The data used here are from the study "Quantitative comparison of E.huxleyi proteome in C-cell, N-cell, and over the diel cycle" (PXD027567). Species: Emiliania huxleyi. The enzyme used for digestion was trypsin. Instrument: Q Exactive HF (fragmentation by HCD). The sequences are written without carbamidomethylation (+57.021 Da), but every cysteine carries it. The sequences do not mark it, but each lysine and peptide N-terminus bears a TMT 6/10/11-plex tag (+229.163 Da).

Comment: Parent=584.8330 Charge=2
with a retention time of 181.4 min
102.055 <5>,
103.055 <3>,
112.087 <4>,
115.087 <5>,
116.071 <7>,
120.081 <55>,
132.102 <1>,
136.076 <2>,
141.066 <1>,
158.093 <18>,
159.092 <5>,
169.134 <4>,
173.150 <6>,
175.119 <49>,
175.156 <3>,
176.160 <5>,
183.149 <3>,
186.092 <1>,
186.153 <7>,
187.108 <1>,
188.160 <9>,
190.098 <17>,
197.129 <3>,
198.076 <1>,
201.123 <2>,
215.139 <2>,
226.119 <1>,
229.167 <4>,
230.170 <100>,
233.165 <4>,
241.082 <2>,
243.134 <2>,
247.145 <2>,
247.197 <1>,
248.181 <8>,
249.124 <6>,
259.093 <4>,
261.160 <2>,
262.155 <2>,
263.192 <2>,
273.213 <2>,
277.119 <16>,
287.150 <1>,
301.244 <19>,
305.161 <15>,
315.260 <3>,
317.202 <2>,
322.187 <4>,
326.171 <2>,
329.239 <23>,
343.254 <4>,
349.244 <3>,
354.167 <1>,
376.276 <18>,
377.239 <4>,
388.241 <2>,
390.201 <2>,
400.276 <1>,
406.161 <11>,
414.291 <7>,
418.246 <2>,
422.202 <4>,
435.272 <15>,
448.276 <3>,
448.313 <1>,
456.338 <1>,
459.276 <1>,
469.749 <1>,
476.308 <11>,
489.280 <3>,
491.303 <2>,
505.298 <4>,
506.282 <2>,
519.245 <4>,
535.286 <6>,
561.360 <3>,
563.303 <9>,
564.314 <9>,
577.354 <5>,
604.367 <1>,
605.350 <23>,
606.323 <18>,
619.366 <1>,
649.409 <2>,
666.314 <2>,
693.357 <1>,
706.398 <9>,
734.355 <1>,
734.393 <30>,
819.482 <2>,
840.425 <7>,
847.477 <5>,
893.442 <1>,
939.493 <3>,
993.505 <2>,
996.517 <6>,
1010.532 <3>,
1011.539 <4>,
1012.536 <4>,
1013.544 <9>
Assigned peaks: 175.12 -> y1, 322.19 -> y2, 435.27 -> y3, 564.31 -> y4, 693.36 -> y5, 840.43 -> y6, 329.24 -> b1, 476.31 -> b2, 605.35 -> b3, 734.39 -> b4, 847.48 -> b5, 158.09 -> y1-NH3, 305.16 -> y2-NH3, 418.25 -> y3-NH3, 301.24 -> a1, 448.31 -> a2, 577.35 -> a3, 706.40 -> a4, 819.48 -> a5, 215.14 -> EI-CO internal, 233.17 -> IF-CO internal, 241.08 -> EE-H2O internal, 243.13 -> EI internal, 249.12 -> FE-CO internal, 259.09 -> EE internal, 261.16 -> IF internal, 277.12 -> FE internal, 390.20 -> EIF internal, 406.16 -> FEE internal, 519.25 -> FEEI internal, 102.06 -> immonium E, 112.09 -> immonium R-NH3, 120.08 -> immonium F, 230.17 -> tag ion
Candidate: VFEEIFR
ID confidence: 0.99
Other possibilities: none close
Mods: only the fixed ones
Calculated mass: 1167.6491 Da
Error: +2.0 ppm
Bond coverage: 6 of 6
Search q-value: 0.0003
From protein: Mg-protoporphyrin IX chelatase (chlI, Q4G388)
Taxon: Emiliania huxleyi
Order taken from the database: none